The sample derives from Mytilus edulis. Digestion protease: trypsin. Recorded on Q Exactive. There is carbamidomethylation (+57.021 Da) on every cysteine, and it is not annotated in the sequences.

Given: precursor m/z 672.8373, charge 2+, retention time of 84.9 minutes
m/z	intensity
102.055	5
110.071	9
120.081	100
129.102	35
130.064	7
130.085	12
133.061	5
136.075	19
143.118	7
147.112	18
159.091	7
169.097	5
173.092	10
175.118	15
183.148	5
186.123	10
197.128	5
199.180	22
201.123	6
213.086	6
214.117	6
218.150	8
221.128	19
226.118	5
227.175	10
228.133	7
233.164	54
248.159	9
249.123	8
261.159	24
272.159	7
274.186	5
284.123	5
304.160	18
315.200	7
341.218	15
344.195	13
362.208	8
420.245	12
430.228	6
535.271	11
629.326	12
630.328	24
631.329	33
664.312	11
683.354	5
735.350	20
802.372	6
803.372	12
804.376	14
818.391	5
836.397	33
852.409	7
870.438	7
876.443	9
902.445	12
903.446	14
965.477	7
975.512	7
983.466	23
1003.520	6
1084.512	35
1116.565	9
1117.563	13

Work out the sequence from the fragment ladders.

The precursor ion (m/z 672.8373, charge 2+) has a neutral mass of 1343.660 Da.

The y ladder begins at 19.018 (water plus a proton) and is read from the C-terminus:
y1 147.112: +128.094 = K
y2 248.159: +101.047 = T
y4 420.245: +172.086 = possibly A + T
y5 535.271: +115.026 = D
y6 664.312: +129.041 = E
y7 735.350: +71.038 = A
y8 836.397: +101.047 = T
y9 983.466: +147.069 = F
y10 1084.512: +101.046 = T
Going from the last y ion to the whole peptide (MH+): 260.16 = possibly F + L/I

Series: b; read from: N-terminus; start: a proton (1.007):
b2 261.159: +260.152 = possibly F + L/I
b3 362.208: +101.049 = T

Combined: <gap 260.152>TFTAED<gap 172.086>TK. These steps give only the mass of each gap.

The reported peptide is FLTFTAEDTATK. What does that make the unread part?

FL accounts for the 260.152 gap (calc. 260.152).
TA accounts for the 172.086 gap (calc. 172.085).
Its calculated mass is 1343.661 Da, and the precursor gives 1343.660.

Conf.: almost certain, 99%
Peak annotations: [(147.11, "y1"), (248.16, "y2"), (420.25, "y4"), (535.27, "y5"), (664.31, "y6"), (735.35, "y7"), (836.40, "y8"), (983.47, "y9"), (1084.51, "y10"), (261.16, "b2"), (362.21, "b3"), (129.10, "y1-H2O"), (130.09, "y1-NH3"), (818.39, "y8-H2O"), (344.20, "b3-H2O"), (233.16, "a2"), (173.09, "internal TA"), (221.13, "internal TF-CO"), (249.12, "internal TF"), (102.06, "Imm-E"), (120.08, "Imm-F")]